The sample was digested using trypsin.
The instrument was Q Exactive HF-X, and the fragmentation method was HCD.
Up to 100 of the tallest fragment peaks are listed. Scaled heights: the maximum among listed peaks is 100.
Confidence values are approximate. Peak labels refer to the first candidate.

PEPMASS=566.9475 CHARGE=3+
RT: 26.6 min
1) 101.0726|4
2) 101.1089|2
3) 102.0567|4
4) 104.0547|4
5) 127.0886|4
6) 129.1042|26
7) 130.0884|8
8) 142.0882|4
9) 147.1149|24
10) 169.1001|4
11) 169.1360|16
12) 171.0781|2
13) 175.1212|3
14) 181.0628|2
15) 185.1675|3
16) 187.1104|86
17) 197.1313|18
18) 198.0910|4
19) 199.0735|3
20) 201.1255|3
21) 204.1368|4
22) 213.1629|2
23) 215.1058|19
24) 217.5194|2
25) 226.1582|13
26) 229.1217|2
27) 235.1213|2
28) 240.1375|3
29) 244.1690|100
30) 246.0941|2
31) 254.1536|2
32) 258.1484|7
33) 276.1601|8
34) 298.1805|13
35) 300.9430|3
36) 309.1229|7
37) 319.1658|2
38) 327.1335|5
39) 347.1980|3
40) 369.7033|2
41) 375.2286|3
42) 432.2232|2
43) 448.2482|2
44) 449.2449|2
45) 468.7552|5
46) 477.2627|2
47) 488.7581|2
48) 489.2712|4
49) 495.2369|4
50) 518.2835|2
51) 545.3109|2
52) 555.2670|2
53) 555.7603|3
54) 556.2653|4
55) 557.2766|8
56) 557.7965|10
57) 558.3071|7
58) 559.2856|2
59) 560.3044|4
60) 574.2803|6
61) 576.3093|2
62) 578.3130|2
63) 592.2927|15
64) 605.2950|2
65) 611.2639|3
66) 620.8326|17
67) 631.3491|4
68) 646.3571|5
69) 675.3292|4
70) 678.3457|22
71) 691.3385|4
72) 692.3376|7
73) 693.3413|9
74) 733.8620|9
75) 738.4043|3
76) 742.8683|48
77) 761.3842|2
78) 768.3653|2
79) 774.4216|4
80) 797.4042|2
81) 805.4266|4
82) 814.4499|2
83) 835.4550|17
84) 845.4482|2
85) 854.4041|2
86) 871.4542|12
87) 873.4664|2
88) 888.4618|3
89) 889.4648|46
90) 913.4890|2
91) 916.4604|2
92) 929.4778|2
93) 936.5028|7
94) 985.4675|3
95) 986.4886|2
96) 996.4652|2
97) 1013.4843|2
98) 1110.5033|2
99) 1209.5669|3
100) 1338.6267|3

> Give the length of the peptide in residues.
Its length is 16 residues.

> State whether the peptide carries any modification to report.
No, none.

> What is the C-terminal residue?
Lysine (K).

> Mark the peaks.
187.11 is a2+ | 742.87 is y14++ | 129.10 is y1-H2O+ | 147.11 is y1+ | 678.35 is y13++ | 215.11 is b2+ | 620.83 is y12++ | 733.86 is y14-H2O++ | 130.09 is y1-NH3+ | 276.16 is y2+ | 258.15 is y2-H2O+ | 101.07 is immonium Q | 489.27 is y4+ | 631.35 is y6+ | 102.06 is immonium E | 375.23 is y3+ | 101.11 is immonium K | 913.49 is y9+

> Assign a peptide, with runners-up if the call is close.
DVEDGNRGPQAANVEK, 99%

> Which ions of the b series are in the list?
b2.

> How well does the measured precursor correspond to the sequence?
The calculated m/z equals 566.9396; accordingly, the error equals +14.0 ppm.

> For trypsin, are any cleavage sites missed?
1 skipped, after R7.